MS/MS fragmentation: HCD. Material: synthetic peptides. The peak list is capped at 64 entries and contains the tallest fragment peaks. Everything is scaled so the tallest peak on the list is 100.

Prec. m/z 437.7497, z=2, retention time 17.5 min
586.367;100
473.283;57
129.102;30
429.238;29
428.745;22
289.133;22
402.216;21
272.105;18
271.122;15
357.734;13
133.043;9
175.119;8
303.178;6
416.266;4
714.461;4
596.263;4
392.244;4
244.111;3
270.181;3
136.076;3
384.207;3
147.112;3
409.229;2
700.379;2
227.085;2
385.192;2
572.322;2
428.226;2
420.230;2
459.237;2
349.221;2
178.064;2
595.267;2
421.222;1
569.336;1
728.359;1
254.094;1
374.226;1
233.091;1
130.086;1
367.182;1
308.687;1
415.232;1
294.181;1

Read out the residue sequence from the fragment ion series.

The neutral mass calculated from the precursor m/z 437.7497 and charge 2+ is 873.485 Da.

y-ion ladder, read starting at the C-terminus, from H2O plus a proton (19.018):
y1 175.119: +156.101 = R
y2 303.178: +128.059 = Q
y4 473.283: +170.105 = a gap that fits A + V, or G + L/I (order open)
y5 586.367: +113.084 = L/I
y6 714.461: +128.094 = K
End of the y ladder to MH+: 160.03 = C(+57.02)

b ladder from the N-terminus, baseline proton = 1.007:
b2 289.133: +288.126 = a gap that fits C(+57.02) + K (order open)
b3 402.216: +113.083 = L/I
b4 459.237: +57.021 = G
b5 572.322: +113.085 = L/I
b6 700.379: +128.057 = Q
Remaining mass between the last b ion and MH+ - H2O: 156.10 = R

The matched sequence, C(+57.02)KLGIQR, has a theoretical mass of 873.485 Da. The steps do not tell L from I, so the letters chosen there are not shown by the ladders.

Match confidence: firm
Assigned peaks: 133.043 a1, 175.119 y1, 271.122 b2-18, 272.105 b2-17, 289.133 b2, 303.178 y2, 349.221 y6-17^2+, 357.734 y6^2+, 374.226 a3, 384.207 b3-18, 385.192 b3-17, 402.216 b3, 428.745 prec-18^2+, 429.238 prec-17^2+, 459.237 b4, 473.283 y4, 569.336 y5-17, 572.322 b5, 586.367 y5, 700.379 b6, 714.461 y6